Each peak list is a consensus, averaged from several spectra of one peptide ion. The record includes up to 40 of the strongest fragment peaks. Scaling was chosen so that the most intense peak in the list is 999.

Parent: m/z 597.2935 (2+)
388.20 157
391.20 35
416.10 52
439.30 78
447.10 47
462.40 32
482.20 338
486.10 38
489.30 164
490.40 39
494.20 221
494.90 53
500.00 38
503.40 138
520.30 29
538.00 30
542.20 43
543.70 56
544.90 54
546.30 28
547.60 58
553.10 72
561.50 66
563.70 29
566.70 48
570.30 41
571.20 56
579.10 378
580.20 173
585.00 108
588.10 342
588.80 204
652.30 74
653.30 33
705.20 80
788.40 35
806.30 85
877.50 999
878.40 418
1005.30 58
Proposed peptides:
1. TSQPQYTPSGK (0.99)
Mods: none; Molecular formula: C51H80N14O19; Theoretical neutral mass: 1192.5724 Da; Protein match: GTPase-activating protein gyp7 (gyp7, Q9UUH7); Protein positions: 731-741; Species: Schizosaccharomyces pombe
Ions assigned:
| m/z | ion |
|---|---|
| 388.20 | y4+ |
| 439.30 | y8++ |
| 489.30 | y5+ |
| 490.40 | y5+ M+1 |
| 494.20 | y9-H2O++ |
| 503.40 | y9++ |
| 542.20 | b5+ |
| 588.10 | precursor-H2O++ |
| 652.30 | y6+ |
| 653.30 | y6+ M+1 |
| 705.20 | b6+ |
| 788.40 | b7-H2O+ |
| 806.30 | b7+ |
| 877.50 | y8+ |
| 878.40 | y8+ M+1 |

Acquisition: The material is from Schizosaccharomyces pombe. The experiment used CID for fragmentation. Low-resolution MS/MS; allow 0.5 m/z on fragment masses.